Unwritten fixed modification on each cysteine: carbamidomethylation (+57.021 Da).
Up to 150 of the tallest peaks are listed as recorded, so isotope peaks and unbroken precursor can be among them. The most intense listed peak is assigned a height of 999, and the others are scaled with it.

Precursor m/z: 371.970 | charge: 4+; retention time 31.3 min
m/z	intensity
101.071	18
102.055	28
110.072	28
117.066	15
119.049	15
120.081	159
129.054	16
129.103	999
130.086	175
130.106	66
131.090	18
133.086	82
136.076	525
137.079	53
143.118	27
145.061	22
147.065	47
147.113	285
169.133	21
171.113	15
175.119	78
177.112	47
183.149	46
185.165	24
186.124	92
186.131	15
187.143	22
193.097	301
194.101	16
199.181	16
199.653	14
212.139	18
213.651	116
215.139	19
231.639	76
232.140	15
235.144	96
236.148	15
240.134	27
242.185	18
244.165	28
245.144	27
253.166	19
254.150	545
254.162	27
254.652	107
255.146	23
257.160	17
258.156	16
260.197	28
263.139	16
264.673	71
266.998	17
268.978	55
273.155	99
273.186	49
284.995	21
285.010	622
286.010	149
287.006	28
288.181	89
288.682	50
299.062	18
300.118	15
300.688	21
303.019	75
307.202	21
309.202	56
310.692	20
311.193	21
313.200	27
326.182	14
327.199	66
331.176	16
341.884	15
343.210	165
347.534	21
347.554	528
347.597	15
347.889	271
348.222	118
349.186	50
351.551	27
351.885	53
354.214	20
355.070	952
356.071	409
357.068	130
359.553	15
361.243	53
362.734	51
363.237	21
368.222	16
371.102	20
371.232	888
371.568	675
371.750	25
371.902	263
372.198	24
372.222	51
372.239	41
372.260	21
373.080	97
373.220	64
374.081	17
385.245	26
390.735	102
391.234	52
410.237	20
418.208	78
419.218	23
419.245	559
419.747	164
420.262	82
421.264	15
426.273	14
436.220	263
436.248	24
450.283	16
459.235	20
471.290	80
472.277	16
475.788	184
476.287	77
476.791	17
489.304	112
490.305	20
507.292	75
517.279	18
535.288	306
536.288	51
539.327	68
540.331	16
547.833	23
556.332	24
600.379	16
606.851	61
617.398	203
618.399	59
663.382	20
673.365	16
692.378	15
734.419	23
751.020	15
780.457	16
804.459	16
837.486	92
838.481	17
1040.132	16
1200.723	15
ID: SGKYVLGYKQTLK (confidence 90%)
Monoisotopic mass: 1483.8399 Da; Protein match: Large ribosomal subunit protein eL30 (RPL30, P62888); Position in protein: 24-36; Taxon: Homo sapiens; Precursor neutral mass: 1483.851 Da; Order not shown by the fragments: S1-G2
Interpreted peaks: 101.07 imm Q, 117.07 a2, 129.10 y1-H2O, 130.09 y1-NH3, 130.11 y1-H2O isotope, 131.09 y1-NH3 isotope, 136.08 imm Y, 137.08 imm Y isotope, 145.06 b2, 147.11 y1, 242.19 y2-H2O, 255.15 b3-H2O, 260.20 y2, 273.16 b3, 300.69 y5-NH3++, 309.20 y5++, 349.19 int(GKY), 361.24 y3, 390.74 y6++, 391.23 int(KYV), 410.24 y7-H2O++, 418.21 b4-H2O, 419.25 y7++, 419.75 y7++ isotope, 436.22 b4, 471.29 y4-H2O, 472.28 y4-NH3, 475.79 y8++, 476.29 y8++ isotope, 476.79 y8++ 2nd isotope, 489.30 y4, 490.31 y4 isotope, 507.29 a5, 517.28 b5-H2O, 535.29 b5, 536.29 b5 isotope, 606.85 y10++, 617.40 y5, 618.40 y5 isotope, 780.46 y6, 837.49 y7

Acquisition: organism=Homo sapiens. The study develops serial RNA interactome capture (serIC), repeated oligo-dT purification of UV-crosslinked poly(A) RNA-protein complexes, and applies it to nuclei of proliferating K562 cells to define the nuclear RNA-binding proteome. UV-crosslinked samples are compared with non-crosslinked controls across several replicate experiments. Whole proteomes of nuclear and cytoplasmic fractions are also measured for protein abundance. The sample: strain: K562; material: nuclear fraction; extract: total protein; method: nanoLC-MS/MS Q Exactive Plus, data-dependent; fraction: unfractionated. Protein digestion was performed with trypsin. Fragmentation by HCD.